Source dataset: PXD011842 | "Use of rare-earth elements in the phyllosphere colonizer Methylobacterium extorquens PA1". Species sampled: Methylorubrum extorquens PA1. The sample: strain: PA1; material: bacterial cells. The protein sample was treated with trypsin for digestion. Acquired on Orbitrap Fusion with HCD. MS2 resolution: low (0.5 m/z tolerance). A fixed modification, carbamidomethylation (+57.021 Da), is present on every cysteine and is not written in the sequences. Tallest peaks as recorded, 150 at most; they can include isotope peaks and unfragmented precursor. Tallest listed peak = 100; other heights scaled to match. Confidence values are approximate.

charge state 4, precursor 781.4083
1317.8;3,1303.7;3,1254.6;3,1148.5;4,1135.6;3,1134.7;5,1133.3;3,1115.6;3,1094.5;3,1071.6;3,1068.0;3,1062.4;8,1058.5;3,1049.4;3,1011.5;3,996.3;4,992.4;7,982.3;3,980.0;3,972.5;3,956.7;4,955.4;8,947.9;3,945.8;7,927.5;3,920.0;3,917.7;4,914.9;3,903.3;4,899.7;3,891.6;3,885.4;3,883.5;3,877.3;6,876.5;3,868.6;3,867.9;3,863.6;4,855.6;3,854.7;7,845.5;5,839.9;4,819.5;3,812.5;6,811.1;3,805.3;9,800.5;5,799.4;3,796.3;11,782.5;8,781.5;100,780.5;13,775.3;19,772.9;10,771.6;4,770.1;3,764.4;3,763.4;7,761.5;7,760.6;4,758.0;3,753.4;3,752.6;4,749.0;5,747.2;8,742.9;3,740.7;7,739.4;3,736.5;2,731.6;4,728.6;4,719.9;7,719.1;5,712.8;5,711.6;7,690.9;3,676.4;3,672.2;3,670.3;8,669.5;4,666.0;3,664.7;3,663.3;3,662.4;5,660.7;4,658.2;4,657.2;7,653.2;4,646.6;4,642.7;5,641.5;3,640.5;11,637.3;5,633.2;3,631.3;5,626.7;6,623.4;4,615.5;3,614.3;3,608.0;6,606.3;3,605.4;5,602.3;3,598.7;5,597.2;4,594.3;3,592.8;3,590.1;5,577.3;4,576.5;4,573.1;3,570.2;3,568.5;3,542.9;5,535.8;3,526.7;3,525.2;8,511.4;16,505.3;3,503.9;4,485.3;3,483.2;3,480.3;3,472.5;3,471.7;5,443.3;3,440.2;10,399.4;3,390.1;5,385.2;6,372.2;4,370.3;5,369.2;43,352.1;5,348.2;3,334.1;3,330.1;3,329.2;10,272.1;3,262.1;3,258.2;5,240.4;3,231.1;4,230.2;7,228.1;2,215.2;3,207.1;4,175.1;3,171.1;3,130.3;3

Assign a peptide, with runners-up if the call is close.
LTVQTAQGQKGPQVTAVNSVDTSTAEAAPPR, 0.99

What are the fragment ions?
- y1, 175.1
- y3, 369.2
- y4, 440.2
- y5, 511.4
- y6, 640.5
- y7, 711.6
- y8, 812.5
- y11, 1115.6
- y12++, 608.0
- y15++, 758.0
- y23+++, 775.3
- b2, 215.2
- b6, 614.3
- b8, 799.4
- b9, 927.5
- b12++, 605.4
- b13++, 669.5
- b14++, 719.1
- b16++, 805.3
- b17++, 854.7
- b19++, 955.4
- b21++, 1062.4
- b5-H2O, 525.2
- b15-H2O++, 760.6
- y3 13C, 370.3
- y6 13C, 641.5